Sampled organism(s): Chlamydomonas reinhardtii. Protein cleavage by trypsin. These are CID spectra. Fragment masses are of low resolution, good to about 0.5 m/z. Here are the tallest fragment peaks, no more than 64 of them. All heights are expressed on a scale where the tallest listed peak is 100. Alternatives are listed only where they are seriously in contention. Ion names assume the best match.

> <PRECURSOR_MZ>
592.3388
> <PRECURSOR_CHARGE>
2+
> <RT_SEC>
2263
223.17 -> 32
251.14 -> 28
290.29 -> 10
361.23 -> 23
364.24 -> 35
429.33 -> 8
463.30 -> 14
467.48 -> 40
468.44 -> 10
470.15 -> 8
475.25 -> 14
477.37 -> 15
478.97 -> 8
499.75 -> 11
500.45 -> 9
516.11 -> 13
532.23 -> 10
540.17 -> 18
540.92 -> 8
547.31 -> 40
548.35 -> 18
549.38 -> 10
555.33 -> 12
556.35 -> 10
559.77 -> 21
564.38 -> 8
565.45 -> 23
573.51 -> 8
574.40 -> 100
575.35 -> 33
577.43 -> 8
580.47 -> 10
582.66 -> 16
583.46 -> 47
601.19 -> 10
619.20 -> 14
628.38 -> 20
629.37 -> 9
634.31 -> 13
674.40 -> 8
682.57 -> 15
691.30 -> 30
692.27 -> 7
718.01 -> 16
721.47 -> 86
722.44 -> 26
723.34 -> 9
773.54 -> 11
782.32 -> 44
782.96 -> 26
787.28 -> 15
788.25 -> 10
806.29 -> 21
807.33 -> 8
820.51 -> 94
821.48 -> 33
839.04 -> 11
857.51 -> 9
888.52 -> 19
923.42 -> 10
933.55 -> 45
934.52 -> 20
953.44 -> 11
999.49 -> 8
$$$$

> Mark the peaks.
574.40 y5 | 721.47 y6 | 361.23 y6++ | 820.51 y7 | 933.55 y8 | 467.48 y8++ | 251.14 b2 | 364.24 b3 | 463.30 b4 | 223.17 a2 | 583.46 precursor-H2O++ | 575.35 y5 13C | 722.44 y6 13C | 821.48 y7 13C | 934.52 y8 13C

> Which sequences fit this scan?
SYIVFGELKK, almost certain, 99%

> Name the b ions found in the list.
b2, b3 and b4.

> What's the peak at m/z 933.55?
That's y8 at m/z 933.55, in other words the last 8 residues (IVFGELKK), charge 1+.

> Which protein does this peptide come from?
Fatty acid photodecarboxylase, chloroplastic (FAP, A8JHB7), residues 426 to 435.

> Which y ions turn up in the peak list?
y5, y6, y7 and y8.